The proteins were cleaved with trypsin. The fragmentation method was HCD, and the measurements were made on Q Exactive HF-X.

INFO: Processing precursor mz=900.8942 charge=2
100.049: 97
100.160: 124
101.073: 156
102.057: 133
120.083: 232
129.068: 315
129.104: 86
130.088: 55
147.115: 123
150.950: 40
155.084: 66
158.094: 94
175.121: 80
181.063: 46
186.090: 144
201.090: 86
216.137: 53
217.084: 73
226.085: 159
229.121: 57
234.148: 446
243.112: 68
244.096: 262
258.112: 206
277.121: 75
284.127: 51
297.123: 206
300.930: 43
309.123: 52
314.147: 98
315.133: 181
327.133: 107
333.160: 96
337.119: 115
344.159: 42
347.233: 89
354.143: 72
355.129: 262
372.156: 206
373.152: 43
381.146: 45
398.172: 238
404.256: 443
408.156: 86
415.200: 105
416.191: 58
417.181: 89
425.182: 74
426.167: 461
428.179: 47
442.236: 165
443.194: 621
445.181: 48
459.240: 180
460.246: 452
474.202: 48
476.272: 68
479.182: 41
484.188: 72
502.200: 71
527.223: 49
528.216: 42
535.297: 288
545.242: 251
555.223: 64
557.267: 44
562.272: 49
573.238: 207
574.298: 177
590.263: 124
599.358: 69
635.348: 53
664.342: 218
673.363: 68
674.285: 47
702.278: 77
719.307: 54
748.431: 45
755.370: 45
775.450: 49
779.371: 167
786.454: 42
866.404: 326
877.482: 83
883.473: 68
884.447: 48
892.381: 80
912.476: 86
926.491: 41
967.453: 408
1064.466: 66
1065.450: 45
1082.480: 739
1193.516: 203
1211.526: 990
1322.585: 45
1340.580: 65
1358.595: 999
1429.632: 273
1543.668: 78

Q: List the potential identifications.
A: GAENAFEDTSDEMGLSK - 99%

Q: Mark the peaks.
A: 1358.595 (y12) | 1211.526 (y11) | 1082.480 (y10) | 443.194 (b5) | 426.167 (b5-NH3) | 234.148 (y2) | 404.256 (y4) | 967.453 (y9) | 866.404 (y8) | 129.068 (b2) | 535.297 (y5) | 1429.632 (y13) | 244.096 (EN internal) | 355.129 (b4-NH3) | 120.083 (imm(F)) | 664.342 (y6) | 573.238 (b6-NH3) | 297.123 (AEN-H2O internal) | 372.156 (b4) | 258.112 (b3) | 1193.516 (y11-H2O) | 315.133 (AEN internal) | 779.371 (y7) | 226.085 (EN-H2O internal) | 101.073 (a2) | 186.090 (NA internal) | 102.057 (imm(E)) | 590.263 (b6) | 147.115 (y1) | 415.200 (a5) | 333.160 (NAF internal) | 158.094 (NA-CO internal) | 347.233 (y3) | 129.104 (y1-H2O) | 201.090 (AE internal) | 892.381 (precursor-NH3^2+) | 1543.668 (y14) | 702.278 (b7-NH3) | 277.121 (FE internal) | 425.182 (b5-H2O) | 217.084 (DT internal) | 354.143 (b4-H2O) | 1064.466 (y10-H2O) | 1340.580 (y12-H2O) | 130.088 (y1-NH3) | 719.307 (b7) | 216.137 (y2-H2O) | 562.272 (a6) | 1065.450 (y10-NH3) | 344.159 (a4)

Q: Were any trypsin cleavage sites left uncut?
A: The peptide contains none.

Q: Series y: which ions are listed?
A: y1, y2, y3, y4, y5, y6, y7, y8, y9, y10, y11, y12, y13 and y14.

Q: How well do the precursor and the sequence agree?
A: The m/z calculates to 900.8833, so the error is +12.1 ppm.

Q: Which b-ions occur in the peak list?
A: b2, b3, b4, b5, b6 and b7.